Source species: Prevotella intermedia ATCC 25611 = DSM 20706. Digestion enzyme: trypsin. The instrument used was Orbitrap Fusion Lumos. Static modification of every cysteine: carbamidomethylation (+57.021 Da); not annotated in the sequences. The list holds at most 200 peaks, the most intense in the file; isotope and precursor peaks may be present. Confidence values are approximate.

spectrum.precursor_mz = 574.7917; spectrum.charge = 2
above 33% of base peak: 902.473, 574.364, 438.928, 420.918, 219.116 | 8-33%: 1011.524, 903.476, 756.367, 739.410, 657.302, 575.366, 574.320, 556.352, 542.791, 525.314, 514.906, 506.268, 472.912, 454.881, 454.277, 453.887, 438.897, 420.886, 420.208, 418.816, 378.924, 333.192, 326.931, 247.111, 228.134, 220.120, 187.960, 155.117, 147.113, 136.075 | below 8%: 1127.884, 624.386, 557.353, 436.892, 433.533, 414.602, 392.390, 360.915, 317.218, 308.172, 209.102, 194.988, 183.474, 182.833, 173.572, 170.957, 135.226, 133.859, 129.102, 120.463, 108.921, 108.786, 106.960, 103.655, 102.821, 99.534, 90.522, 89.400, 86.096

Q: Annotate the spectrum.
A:
m/z 147.11: y1
m/z 317.22: y3
m/z 454.28: y4
m/z 525.31: y5
m/z 624.39: y6
m/z 739.41: y7
m/z 902.47: y8
m/z 247.11: b2
m/z 129.10: y1-H2O
m/z 219.12: a2
m/z 542.79: precursor-CH4SO++
m/z 308.17: int. VAH
m/z 136.08: imm Y
m/z 220.12: a2 isotope
m/z 903.48: y8 isotope

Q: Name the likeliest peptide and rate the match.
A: M(ox)VYDVAHAVK
Probability: 99%
Alternatives: none close